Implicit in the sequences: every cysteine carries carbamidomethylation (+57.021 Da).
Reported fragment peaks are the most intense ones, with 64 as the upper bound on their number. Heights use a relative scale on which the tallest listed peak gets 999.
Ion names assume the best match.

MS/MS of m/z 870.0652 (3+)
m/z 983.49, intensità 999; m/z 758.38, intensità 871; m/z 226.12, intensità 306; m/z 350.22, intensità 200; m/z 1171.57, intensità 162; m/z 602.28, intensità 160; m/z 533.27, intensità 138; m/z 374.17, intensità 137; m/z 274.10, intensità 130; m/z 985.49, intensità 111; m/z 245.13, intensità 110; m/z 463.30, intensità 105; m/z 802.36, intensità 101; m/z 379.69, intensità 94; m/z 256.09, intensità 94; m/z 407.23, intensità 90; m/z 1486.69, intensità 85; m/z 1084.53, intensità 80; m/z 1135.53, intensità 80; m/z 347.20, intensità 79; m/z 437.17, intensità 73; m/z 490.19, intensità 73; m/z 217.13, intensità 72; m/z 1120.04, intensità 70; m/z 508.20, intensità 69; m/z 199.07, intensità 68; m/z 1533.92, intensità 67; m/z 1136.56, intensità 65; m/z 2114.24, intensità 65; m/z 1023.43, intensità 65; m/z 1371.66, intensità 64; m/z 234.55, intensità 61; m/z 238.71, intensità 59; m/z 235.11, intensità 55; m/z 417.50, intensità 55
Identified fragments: 347.20: y3 +ATR, 533.27: y5 +GE, 758.38: y7 +PQ, 379.69: y7++, 983.49: y9 +PQ, 1084.53: y10 +T, 1171.57: y11 +S, 1371.66: y13 +AE, 1486.69: y14 +D, 274.10: b3 +GSE, 437.17: b4 +Y, 508.20: b5 +A, 256.09: b3-H2O, 490.19: b5-H2O, 217.13: int(PF-CO), 226.12: int(QP), 235.11: int(YA), 245.13: int(PF), 374.17: int(PFE), 602.28: int(PFEID)
Call: GSEYAQPFEIDAESTPQPQGEATR
Certainty: 90%
Not ruled out: none in contention
PTMs: none
Chemical formula: C111H166N30O43
Calculated mass: 2607.1725 Da
Share of listed intensity explained: 75%
Backbone bonds with an ion: 11 of 23
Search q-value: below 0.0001
Protein match: Cysteine dioxygenase type I (Rmet_2216, Q1LL81)
Location: 106-129
Species: Cupriavidus metallidurans
Neutral mass: 2607.174 Da

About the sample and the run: The analysed material came from Cupriavidus metallidurans CH34. Sample details: medium: Tris-buffered mineral salt medium with sodium gluconate. Enzymatic digestion was performed using trypsin. Instrument used: Orbitrap Exploris 480. Fragmentation used: HCD.